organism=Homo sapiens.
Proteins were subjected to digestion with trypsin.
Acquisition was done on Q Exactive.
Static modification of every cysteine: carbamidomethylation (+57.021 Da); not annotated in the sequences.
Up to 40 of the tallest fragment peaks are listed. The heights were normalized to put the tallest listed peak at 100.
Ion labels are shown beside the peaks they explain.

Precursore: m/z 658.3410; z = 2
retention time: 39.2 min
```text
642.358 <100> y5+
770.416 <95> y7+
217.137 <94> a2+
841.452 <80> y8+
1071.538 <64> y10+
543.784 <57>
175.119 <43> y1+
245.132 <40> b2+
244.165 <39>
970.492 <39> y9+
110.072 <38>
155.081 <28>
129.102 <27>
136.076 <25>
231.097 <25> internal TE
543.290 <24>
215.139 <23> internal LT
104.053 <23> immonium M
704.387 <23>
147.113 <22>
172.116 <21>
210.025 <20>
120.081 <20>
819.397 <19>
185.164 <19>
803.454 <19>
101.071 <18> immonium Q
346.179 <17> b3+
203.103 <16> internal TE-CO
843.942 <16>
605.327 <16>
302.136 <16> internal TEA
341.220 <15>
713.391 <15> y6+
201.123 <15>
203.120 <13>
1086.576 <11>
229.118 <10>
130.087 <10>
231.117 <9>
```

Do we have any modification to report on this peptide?
No, none.

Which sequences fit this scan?
MLTEAGAPELQR
Reliability: 0.90

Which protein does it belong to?
ATP-dependent RNA helicase DDX51 (DDX51, Q8N8A6), residues 620 to 631.

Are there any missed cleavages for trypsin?
Count: 0.

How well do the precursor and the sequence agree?
Theory gives m/z 658.3374; the error is then +5.5 ppm.